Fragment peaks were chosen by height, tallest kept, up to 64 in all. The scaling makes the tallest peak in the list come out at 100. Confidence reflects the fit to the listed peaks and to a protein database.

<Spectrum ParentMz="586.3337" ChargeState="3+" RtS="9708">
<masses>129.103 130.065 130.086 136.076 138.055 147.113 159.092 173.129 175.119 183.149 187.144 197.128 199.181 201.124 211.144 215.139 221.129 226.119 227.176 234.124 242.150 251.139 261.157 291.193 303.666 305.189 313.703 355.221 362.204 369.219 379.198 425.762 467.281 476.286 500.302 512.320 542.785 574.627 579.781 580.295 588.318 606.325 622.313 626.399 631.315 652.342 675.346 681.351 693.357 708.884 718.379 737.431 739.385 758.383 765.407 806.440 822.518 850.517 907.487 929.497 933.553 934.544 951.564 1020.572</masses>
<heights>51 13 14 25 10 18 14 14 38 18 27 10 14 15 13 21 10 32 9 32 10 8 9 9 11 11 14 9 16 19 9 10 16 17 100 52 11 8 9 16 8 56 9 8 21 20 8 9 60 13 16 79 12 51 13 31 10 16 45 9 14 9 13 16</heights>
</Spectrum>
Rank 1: LRELPQITISPFTNK [very likely, 90%]
Chemical formula: C80H133N21O23; Precursor mass error: -5.1 ppm; Share of listed intensity explained: 59%; Bond coverage: 10 of 14; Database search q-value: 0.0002; Measured neutral mass: 1755.979 Da; Order not fixed by the main ion series: L1-L4, P11-F12
Peak assignments: [(129.103, "y1-H2O"), (130.086, "y1-NH3"), (147.113, "y1"), (173.129, "internal-IS-CO"), (183.149, "internal-LP-CO"), (187.144, "internal-IT-CO"), (197.128, "internal-IT-H2O"), (201.124, "internal-IS"), (211.144, "internal-LP"), (215.139, "internal-IT"), (226.119, "internal-PQ"), (242.150, "internal-QI"), (261.157, "y2"), (303.666, "y5++"), (305.189, "b5++"), (362.204, "y3"), (369.219, "b6++"), (425.762, "b7++"), (467.281, "b8-H2O++"), (476.286, "b8++"), (512.320, "b4"), (588.318, "y5-H2O"), (606.325, "y5"), (675.346, "y6-H2O"), (693.357, "y6"), (737.431, "b6"), (806.440, "y7"), (822.518, "a7"), (850.517, "b7"), (907.487, "y8"), (933.553, "b8-H2O"), (934.544, "b8-NH3"), (951.564, "b8"), (1020.572, "y9")]

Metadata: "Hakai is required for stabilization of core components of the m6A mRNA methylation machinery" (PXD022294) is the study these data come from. Organism: Drosophila melanogaster. Recorded for this sample: strain: S2R+; material: cells; genotype: control knockdown (lacZ dsRNA). Digestion: trypsin. Recorded with HCD fragmentation (instrument: Q Exactive Plus).